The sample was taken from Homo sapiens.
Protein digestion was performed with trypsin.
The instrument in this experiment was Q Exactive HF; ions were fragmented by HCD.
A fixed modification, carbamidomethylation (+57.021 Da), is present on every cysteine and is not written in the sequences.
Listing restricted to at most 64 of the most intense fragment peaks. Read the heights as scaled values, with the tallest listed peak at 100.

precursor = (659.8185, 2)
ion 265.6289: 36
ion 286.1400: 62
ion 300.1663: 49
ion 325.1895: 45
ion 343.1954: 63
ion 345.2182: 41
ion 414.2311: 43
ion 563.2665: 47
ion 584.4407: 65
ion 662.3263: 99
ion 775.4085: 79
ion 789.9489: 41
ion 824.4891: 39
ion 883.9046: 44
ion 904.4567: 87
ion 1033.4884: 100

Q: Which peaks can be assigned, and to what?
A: b2 (286.1400), y4 (563.2665), y5 (662.3263), y6 (775.4085), y7 (904.4567), y8 (1033.4884)

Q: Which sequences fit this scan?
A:
- DK(+42.01)EEIVICDR 98%

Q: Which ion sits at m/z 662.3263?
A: The annotation at m/z 662.3263 is y5, which stands for the last 5 residues (VICDR), charge 1+.

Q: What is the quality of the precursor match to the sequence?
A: The error is -0.8 ppm relative to the theoretical m/z of 659.8190.

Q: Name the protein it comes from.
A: Ubiquilin-4 (UBQLN4, Q9NRR5), residues 22 to 31.

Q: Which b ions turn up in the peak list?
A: b2.